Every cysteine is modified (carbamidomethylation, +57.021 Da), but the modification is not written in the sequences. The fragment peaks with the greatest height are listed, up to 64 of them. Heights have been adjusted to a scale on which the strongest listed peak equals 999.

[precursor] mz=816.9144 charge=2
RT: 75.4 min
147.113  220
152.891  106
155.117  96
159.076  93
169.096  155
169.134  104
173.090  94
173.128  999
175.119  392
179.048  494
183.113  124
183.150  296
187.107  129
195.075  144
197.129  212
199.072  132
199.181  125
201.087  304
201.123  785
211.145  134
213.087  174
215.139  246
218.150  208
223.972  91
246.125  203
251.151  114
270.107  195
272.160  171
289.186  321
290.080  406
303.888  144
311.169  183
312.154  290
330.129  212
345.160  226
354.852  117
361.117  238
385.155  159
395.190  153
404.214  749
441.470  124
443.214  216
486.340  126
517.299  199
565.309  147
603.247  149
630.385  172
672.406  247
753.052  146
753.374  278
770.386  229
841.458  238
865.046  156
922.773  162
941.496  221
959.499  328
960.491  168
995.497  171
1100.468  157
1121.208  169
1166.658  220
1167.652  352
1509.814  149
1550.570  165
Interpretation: SIAECLAEELIN(deam)AAK
ID confidence: 99%
Other candidates: none in contention
Chemical formula: C69H117N17O26S | Theoretical neutral mass: 1631.8076 Da | Error: +4.0 ppm | Bond coverage: 9 of 14 | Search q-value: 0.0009 | Source protein: Small ribosomal subunit protein uS7 domain-containing protein (MMYC01_202286, A0A175W8X0) | Location: 176-190 | Precursor neutral mass: 1631.814 Da
Peak labels:
mz,ion
147.113,y1
218.150,y2
289.186,y3
404.214,y4
517.299,y5
630.385,y6
959.499,y9
201.123,b2
272.160,b3
941.496,y9-H2O
183.113,b2-H2O
173.128,a2
330.129,int AEE
345.160,int CLA
361.117,int AEC
443.214,int LAEE

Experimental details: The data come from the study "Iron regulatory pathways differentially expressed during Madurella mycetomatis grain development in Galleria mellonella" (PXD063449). Sample source (organism): Madurella mycetomatis. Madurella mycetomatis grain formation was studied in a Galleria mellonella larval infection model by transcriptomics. Mycelia grown 7 days in iron-deplete medium, ground in liquid nitrogen, SDS lysis, FASP tryptic digest; 250 ng peptides on Dionex RSLCnano with Q Exactive, 2 h 13 min gradient, Top15 DDA; Proteome Discoverer search. Experimental condition: strain: MM55; material: mycelia; treatment: iron limitation; time: 7 days; medium: iron-deplete yeast nitrogen base with glucose and glutamine, pH 6.5; extract: SDS lysate, FASP tryptic digest. Digestion enzyme: trypsin. Measured on Q Exactive (HCD).